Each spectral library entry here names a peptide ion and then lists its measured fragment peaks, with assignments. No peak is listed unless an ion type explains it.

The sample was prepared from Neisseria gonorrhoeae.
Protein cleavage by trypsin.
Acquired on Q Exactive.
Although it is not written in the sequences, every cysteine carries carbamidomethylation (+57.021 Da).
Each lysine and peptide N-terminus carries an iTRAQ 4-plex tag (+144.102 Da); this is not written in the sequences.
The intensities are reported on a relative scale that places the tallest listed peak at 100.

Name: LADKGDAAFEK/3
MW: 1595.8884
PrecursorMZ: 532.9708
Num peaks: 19
120.08 9 Imm-F
145.11 21 tag ion
258.19 4 b1
291.22 37 y1
402.25 7 y2-H2O
420.26 14 y2
444.26 22 b3
567.33 19 y3
638.36 12 y4
709.40 27 y5
716.45 5 b4
881.45 11 y7
888.50 77 b6
959.55 22 b7
1030.59 22 b8
1153.64 38 y8
1268.67 8 y9
1339.71 29 y10
1596.90 100 precursor
ID confidence: 0.99

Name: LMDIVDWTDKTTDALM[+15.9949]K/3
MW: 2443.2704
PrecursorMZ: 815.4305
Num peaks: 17
145.11 41 tag ion
230.20 9 a1
258.19 12 b1
291.22 51 y1
360.16 8 MDI internal
374.25 17 y2-CH4SO
504.26 73 b3
558.37 19 y4-CH4SO
617.35 26 b4
716.41 9 b5
794.10 11 precursor-CH4SO+++
807.42 14 y11++
831.44 22 b6
1118.58 10 b8
1147.70 27 y8-CH4SO
1211.69 14 y8
2444.27 100 precursor
ID confidence: 0.99

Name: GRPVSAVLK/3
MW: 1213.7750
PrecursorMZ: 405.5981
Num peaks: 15
145.11 21 tag ion
291.21 99 y1
341.20 38 b2-NH3
358.23 10 b2
503.37 21 y3
537.33 16 b4-NH3
574.41 8 y4
613.39 34 a5
623.37 19 b5-H2O
641.38 25 b5
684.43 81 a6
712.42 76 b6
783.49 33 a7
811.49 16 b7
1214.78 100 precursor
ID confidence: 0.99

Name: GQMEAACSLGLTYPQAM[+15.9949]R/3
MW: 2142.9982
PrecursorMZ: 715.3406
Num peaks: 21
136.08 14 Imm-Y
145.11 32 tag ion
175.12 22 y1
226.12 8 PQ internal
330.19 15 b2
433.24 8 a3
461.23 26 b3
554.30 72 y5-CH4SO
590.27 73 b4
618.30 53 y5
661.31 100 b5
717.37 37 y6-CH4SO
732.35 70 b6
781.37 17 y6
818.41 56 y7-CH4SO
882.41 19 y7
892.37 20 b7
931.49 11 y8-CH4SO
988.52 55 y9-CH4SO
1052.52 9 y9
1149.51 17 b10
ID confidence: 0.99

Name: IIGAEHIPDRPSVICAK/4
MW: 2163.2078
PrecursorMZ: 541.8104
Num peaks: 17
110.07 80 Imm-H
145.11 40 tag ion
258.19 25 b1
291.22 54 y1
362.25 20 y2
369.19 18 PDR internal
371.28 16 b2
428.30 25 b3
499.34 44 b4
522.28 31 y3
628.38 100 b5
635.37 17 y4
765.43 61 b6
918.52 24 y7
1074.62 39 y8
1325.74 37 b11-H2O
1399.79 26 y11
ID confidence: 0.99